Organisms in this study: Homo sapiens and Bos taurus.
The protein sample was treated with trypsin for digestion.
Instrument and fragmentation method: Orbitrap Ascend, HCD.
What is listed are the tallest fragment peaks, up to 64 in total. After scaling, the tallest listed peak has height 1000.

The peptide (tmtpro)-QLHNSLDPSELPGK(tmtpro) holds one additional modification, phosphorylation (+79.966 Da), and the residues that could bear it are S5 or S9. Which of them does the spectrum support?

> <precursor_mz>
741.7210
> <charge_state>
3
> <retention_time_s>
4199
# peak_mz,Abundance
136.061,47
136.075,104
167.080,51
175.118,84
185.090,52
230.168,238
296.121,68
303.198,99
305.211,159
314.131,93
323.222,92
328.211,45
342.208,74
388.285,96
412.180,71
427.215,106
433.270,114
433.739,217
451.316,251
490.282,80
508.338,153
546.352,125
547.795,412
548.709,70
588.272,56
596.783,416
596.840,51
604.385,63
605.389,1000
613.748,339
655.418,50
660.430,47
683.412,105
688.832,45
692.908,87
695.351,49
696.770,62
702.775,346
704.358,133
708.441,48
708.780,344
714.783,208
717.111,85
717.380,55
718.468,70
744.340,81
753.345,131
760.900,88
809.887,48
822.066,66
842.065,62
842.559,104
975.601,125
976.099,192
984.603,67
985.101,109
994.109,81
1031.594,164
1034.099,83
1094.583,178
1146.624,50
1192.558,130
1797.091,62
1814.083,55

Result: site S5, (tmtpro)-QLHNS(ph)LDPSELPGK(tmtpro). b7^2 at 596.783, y7 at 1031.594 and b7 at 1192.558 can be matched with the modification on S5, but not with it on S9.

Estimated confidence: 0.99
Fragment annotation:
167.080 → internal PS-18
185.090 → internal PS
296.121 → internal PSE-18
303.198 → y3^2
305.211 → cleaved tag
314.131 → internal PSE
342.208 → b3^2
427.215 → internal PSEL
433.270 → b1
433.739 → b5-98^2
451.316 → y1
490.282 → b6-98^2
508.338 → y2
546.352 → b2
547.795 → b7-98^2
588.272 → b7-17^2
596.783 → b7^2
605.389 → y3
655.418 → a3
683.412 → b3
704.358 → b10-98^2
718.468 → y4
744.340 → b10-18^2
753.345 → b10^2
760.900 → b11-98^2
809.887 → b11^2
1031.594 → y7
1094.583 → b7-98
1146.624 → y8
1192.558 → b7